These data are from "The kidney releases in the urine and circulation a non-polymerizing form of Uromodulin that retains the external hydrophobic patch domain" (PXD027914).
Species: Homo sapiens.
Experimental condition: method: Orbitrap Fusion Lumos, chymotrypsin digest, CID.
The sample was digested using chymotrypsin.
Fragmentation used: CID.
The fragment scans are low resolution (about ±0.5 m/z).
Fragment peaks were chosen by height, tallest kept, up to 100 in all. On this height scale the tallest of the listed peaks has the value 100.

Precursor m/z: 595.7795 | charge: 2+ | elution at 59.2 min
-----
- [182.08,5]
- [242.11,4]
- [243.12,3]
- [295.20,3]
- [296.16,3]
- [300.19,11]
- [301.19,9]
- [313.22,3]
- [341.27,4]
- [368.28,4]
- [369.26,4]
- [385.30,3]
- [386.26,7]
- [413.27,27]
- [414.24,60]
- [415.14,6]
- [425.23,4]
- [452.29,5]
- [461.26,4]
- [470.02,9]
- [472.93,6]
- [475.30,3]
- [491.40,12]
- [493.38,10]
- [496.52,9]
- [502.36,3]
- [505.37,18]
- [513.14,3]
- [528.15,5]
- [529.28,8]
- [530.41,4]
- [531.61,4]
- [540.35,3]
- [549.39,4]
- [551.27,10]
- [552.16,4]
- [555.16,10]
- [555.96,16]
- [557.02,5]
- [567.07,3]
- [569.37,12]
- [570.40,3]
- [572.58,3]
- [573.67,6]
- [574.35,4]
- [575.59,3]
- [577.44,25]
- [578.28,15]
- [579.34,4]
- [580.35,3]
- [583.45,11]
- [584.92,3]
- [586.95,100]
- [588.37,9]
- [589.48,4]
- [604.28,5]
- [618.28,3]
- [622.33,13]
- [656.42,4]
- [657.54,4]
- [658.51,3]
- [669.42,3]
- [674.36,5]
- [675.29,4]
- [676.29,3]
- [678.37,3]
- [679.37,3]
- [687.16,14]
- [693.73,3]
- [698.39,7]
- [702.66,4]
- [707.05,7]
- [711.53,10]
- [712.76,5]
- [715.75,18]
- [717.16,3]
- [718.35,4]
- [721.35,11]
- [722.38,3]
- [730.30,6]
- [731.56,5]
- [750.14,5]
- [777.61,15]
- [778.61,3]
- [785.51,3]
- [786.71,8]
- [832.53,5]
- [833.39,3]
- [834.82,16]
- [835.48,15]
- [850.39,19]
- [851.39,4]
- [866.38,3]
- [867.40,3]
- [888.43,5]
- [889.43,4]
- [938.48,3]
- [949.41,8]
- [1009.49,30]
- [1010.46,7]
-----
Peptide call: AGLVEEMHAAY [0.99]
Formula: C52H79N13O17S
Explained intensity: 30%
Cleavages seen: 7 of 10
Protein: Phosphatidylcholine-sterol acyltransferase (LCAT, P04180)
Neutral mass: 1189.544 Da
Residues whose order the peaks leave open: A1-L3, E6-M7
Fragment assignments: 182.08 (y1) | 461.26 (y4) | 721.35 (y6) | 850.39 (y7) | 949.41 (y8) | 242.11 (b3) | 341.27 (b4) | 730.30 (b7) | 867.40 (b8) | 938.48 (b9) | 1009.49 (b10) | 505.37 (b10²⁺) | 452.29 (b5-H2O) | 313.22 (a4) | 470.02 (b9²⁺ or b5) | 586.95 (precursor-H2O²⁺) | 722.38 (y6 13C) | 851.39 (y7 13C) | 1010.46 (b10 13C)